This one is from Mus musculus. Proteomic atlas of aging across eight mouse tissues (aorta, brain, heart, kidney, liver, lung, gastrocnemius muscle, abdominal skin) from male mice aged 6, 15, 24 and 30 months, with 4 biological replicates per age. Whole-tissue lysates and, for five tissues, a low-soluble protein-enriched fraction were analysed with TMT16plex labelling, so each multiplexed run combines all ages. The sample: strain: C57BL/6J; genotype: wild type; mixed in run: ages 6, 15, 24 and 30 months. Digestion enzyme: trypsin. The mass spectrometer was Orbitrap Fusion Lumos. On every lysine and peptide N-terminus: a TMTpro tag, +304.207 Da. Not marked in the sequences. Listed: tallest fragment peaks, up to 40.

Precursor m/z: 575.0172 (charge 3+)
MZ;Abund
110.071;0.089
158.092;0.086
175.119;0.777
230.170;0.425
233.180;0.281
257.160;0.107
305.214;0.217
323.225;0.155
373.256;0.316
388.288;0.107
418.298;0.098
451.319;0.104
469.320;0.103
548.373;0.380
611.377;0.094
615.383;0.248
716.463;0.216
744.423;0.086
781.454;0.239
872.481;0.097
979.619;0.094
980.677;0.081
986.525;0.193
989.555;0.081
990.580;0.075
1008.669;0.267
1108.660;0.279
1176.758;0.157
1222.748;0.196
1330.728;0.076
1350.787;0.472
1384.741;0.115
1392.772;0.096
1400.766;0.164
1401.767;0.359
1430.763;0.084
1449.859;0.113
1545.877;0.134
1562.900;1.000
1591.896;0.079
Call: KNQELEVVR [99%]
Monoisotopic mass: 1722.0285 Da
Precursor mass error: +0.7 ppm
Share of listed intensity explained: 38%
Cleavages seen: 8 of 8
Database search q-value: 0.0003
Identified fragments: 158.092 [y1-NH3] | 175.119 [y1] | 257.160 [y2-NH3] | 305.214 [intact tag] | 373.256 [y3] | 611.377 [b5^2] | 615.383 [y5] | 744.423 [y6] | 872.481 [y7] | 979.619 [b3] | 986.525 [y8] | 1108.660 [b4] | 1350.787 [b6] | 1449.859 [b7]